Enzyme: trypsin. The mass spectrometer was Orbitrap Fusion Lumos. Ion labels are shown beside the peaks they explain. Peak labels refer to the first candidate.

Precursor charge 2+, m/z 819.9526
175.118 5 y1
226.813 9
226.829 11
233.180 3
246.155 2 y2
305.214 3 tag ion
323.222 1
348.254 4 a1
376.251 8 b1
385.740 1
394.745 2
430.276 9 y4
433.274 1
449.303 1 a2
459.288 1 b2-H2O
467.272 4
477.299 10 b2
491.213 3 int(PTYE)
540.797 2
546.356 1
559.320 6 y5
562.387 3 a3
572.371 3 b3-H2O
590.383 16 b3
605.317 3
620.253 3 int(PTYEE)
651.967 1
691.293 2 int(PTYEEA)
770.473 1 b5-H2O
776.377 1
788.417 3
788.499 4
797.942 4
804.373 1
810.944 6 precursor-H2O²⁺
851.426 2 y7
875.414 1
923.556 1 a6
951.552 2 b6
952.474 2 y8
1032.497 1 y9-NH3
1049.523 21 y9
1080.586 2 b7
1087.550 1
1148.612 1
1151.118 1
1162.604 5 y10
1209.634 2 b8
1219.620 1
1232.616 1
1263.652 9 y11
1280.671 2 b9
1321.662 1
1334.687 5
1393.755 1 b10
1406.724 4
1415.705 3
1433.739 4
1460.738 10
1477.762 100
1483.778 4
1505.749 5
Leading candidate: [TMTpro]-ATLPTYEEAIAR, probability 99%
Modifications: a TMTpro tag on the N-terminus; Formula: C67[13C]7H120N16[15N]2O23; Calculated monoisotopic mass: 1637.8949 Da; Backbone bonds with an ion: 11 of 11